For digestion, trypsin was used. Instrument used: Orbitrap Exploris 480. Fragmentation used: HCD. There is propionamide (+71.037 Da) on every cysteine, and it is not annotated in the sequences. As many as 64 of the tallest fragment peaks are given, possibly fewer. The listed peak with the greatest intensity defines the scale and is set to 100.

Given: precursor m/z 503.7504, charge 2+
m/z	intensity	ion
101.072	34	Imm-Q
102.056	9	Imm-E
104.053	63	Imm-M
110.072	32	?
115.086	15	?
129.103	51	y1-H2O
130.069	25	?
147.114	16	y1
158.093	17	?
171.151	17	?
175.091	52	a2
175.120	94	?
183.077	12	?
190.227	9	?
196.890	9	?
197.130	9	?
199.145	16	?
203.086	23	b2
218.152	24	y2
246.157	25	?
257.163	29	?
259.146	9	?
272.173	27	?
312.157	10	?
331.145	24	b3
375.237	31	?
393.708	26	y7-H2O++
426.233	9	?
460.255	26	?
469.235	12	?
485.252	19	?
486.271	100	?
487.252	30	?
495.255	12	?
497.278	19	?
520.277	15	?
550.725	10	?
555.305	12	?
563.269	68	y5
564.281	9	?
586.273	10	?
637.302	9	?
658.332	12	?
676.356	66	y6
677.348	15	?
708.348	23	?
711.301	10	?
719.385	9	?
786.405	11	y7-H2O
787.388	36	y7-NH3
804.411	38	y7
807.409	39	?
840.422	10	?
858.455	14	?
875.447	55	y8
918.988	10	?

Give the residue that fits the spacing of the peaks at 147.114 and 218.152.
Peak-to-peak difference 71.038; matches alanine (A), residue mass 71.037.

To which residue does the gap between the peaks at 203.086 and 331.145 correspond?
Difference 128.059, in line with glutamine (Q) (residue mass 128.059).

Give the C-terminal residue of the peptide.
The residue is lysine (K).

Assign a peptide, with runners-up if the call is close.
MAQISEEAK
Probability correct: 0.99

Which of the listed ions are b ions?
b2 and b3.

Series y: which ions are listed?
y1, y2, y5, y6, y7 and y8.